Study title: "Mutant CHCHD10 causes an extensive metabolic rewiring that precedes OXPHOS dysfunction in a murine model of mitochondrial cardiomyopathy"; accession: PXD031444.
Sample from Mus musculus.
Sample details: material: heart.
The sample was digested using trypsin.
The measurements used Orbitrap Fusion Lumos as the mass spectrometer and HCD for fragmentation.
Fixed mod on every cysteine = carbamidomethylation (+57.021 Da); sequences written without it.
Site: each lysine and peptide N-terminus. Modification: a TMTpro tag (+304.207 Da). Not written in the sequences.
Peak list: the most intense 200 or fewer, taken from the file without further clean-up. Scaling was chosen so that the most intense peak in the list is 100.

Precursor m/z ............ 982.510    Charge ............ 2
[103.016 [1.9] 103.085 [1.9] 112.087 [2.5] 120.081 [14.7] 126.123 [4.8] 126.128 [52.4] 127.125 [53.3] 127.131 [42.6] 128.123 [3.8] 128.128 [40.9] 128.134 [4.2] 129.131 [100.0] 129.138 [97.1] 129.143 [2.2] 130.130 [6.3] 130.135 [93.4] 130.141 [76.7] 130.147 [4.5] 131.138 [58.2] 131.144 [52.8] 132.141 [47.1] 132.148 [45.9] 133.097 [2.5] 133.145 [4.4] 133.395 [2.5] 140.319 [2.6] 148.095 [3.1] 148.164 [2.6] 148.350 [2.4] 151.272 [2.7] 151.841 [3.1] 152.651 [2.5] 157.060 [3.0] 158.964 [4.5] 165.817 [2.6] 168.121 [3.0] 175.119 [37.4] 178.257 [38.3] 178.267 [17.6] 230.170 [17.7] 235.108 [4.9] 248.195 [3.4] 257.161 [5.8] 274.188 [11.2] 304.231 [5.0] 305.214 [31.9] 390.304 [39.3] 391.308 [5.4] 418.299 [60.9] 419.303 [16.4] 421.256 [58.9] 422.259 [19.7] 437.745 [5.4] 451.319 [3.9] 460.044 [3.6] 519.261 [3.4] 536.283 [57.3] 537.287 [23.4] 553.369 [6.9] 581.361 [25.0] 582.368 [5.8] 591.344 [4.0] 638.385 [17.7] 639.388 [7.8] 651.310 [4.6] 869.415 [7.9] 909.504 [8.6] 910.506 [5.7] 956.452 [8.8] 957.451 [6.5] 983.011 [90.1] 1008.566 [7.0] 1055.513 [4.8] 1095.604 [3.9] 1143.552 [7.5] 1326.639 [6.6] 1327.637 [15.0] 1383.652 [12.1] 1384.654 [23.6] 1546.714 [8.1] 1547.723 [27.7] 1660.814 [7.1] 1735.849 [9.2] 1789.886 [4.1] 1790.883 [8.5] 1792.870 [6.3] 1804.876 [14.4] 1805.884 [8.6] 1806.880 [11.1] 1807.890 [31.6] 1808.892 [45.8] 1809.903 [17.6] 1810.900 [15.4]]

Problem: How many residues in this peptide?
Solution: It has 15 residues.

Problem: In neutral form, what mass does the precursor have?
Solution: 1963.005 Da = 2 × (m/z − 1.00728).

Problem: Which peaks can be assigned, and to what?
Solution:
mz,ion
175.119,y1 +R
274.188,y2 +V
421.256,y3 +F
536.283,y4 +D
651.310,y5 +D
869.415,y7 +FA
956.452,y8 +S
1055.513,y9 +V
1326.639,y12 +PSS
1383.652,y13 +G
1546.714,y14 +Y
418.299,b1 +L
581.361,b2 +Y
638.385,b3 +G
909.504,b6 +PSS
1008.566,b7 +V
1095.604,b8 +S
1789.886,b14
257.161,y2-NH3
519.261,y4-NH3
390.304,a1
553.369,a2
235.108,internal SF
112.087,R-NH3 immonium
120.081,F immonium
305.214,whole tag
126.123,reporter ion
126.128,reporter ion
127.125,reporter ion
127.131,reporter ion
128.123,reporter ion
128.128,reporter ion
128.134,reporter ion
129.131,reporter ion
129.138,reporter ion
129.143,reporter ion
130.130,reporter ion
130.135,reporter ion
130.141,reporter ion
130.147,reporter ion
131.138,reporter ion
131.144,reporter ion
132.141,reporter ion
132.148,reporter ion
133.145,reporter ion
391.308,a1 M+1
419.303,b1 M+1
422.259,y3 M+1
537.287,y4 M+1
582.368,b2 M+1
639.388,b3 M+1
910.506,b6 M+1
957.451,y8 M+1
1790.883,b14 M+1

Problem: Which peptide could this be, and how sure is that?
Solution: LYGPSSVSFADDFVR
Match probability: 99%

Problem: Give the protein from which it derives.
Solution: Serpin H1 (Serpinh1, P19324), residues 133 to 147.

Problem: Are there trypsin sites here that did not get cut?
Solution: No missed sites.

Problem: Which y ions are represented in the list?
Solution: y1, y2, y3, y4, y5, y7, y8, y9, y12, y13 and y14.

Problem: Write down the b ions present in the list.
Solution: b1, b2, b3, b6, b7, b8 and b14.